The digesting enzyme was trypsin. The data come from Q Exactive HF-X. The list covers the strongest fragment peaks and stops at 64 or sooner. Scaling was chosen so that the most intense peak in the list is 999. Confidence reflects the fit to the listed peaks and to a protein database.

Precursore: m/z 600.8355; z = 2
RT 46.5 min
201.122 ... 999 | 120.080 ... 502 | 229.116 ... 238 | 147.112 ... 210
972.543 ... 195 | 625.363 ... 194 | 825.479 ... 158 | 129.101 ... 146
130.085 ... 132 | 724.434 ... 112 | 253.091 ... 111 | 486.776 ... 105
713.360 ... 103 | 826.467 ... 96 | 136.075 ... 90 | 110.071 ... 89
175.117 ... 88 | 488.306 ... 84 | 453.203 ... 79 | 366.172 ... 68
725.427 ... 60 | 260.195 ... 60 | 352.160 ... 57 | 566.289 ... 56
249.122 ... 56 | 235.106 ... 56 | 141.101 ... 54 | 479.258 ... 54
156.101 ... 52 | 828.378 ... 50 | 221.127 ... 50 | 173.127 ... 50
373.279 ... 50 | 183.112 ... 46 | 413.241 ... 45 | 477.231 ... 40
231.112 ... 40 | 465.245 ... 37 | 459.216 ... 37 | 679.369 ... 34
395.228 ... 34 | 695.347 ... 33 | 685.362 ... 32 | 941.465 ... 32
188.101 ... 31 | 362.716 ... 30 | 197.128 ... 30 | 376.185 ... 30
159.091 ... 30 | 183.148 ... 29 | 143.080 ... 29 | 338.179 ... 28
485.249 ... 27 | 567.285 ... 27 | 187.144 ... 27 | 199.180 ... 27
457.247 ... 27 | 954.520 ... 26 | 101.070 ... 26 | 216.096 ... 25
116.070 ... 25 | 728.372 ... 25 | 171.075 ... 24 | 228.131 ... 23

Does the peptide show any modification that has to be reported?
No modifications to list.

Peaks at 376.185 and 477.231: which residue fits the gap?
Observed 101.046, residue mass 101.048, matched to threonine (T).

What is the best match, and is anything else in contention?
1) DIFTVHDILK, 99%

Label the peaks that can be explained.
147.11 [y1], 260.20 [y2], 373.28 [y3], 488.31 [y4], 625.36 [y5], 724.43 [y6], 362.72 [y6(2+)], 825.48 [y7], 413.24 [y7(2+)], 972.54 [y8], 486.78 [y8(2+)], 229.12 [b2], 376.19 [b3], 477.23 [b4], 713.36 [b6], 828.38 [b7], 941.47 [b8], 129.10 [y1-18], 130.09 [y1-17], 459.22 [b4-18], 695.35 [b6-18], 201.12 [a2], 685.36 [a6], 221.13 [int FT-28], 231.11 [int FT-18], 249.12 [int FT], 253.09 [int HD], 338.18 [int TVH], 352.16 [int VHD], 366.17 [int HDI], 453.20 [int TVHD], 465.25 [int VHDI], 479.26 [int HDIL], 485.25 [int FTVH], 110.07 [immonium H], 120.08 [immonium F]

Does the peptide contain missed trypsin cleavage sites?
It has none.

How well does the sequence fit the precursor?
That is an error of +1.2 ppm, since the calculated m/z is 600.8348.